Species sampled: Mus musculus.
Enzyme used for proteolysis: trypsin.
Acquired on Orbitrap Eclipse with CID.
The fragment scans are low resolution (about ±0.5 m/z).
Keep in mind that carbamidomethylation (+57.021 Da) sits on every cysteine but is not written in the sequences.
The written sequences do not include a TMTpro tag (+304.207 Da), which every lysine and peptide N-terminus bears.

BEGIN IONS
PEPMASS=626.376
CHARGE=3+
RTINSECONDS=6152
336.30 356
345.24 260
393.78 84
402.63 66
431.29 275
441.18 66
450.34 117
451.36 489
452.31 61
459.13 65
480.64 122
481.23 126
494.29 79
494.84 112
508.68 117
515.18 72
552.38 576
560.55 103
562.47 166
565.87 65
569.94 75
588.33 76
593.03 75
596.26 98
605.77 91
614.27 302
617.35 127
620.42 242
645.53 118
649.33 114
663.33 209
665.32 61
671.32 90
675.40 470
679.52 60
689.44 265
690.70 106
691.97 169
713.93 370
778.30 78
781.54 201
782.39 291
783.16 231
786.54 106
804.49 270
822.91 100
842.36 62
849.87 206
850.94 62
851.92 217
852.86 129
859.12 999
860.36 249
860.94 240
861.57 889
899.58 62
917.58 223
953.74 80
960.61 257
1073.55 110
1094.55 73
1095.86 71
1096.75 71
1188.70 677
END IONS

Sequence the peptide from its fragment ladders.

The 3+ precursor at m/z 626.376 corresponds to a neutral mass of 1876.106 Da.

y ladder, read from the C-terminal end, beginning with water plus a proton (19.018):
y1 451.36: +432.34 = K(+304.21)
y2 552.38: +101.02 = T
y3 689.44: +137.06 = H
y4 804.49: +115.05 = D
y5 917.58: +113.09 = L/I
From: last y ion; to: whole peptide (MH+); difference: 959.53 = a gap, left open

In the b series, reading runs from the N-terminus and begins at a proton (1.007):
b ion 562.47: +561.46 = possibly A + W, or C(+57.02) + P, or E + Q, or R + T, after taking off the terminal +304.21
b ion 675.40: +112.93 = L/I
b ion 861.57: +186.17 = W
b ion 960.61: +99.04 = V
b ion 1073.55: +112.94 = L/I
b ion 1188.70: +115.15 = D
Whole peptide (MH+, less water) minus the last b ion: 670.40 = a gap, left open

Partial sequence: [561.46]LWVLDHTK. L stands for leucine or isoleucine, which have the same mass.

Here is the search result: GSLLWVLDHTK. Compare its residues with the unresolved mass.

- (tmtpro)-GSL: calculated 561.345, observed 561.46
Whole peptide: calculated 1876.107 Da, measured 1876.106.

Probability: 99%
Matched peaks:
| m/z | ion |
|---|---|
| 345.24 | y3++ |
| 431.29 | b2-H2O+ or b5++ |
| 450.34 | y5-H2O++ |
| 451.36 | y1+ |
| 452.31 | y1+ M+1 |
| 508.68 | y6++ |
| 552.38 | y2+ |
| 562.47 | b3+ |
| 593.03 | y7-H2O++ |
| 620.42 | prec-H2O+++ |
| 663.33 | b9++ |
| 675.40 | b4+ |
| 689.44 | y3+ |
| 713.93 | b10++ |
| 786.54 | y4-H2O+ |
| 804.49 | y4+ |
| 861.57 | b5+ |
| 899.58 | y5-H2O+ |
| 917.58 | y5+ |
| 960.61 | b6+ |
| 1073.55 | b7+ |
| 1188.70 | b8+ |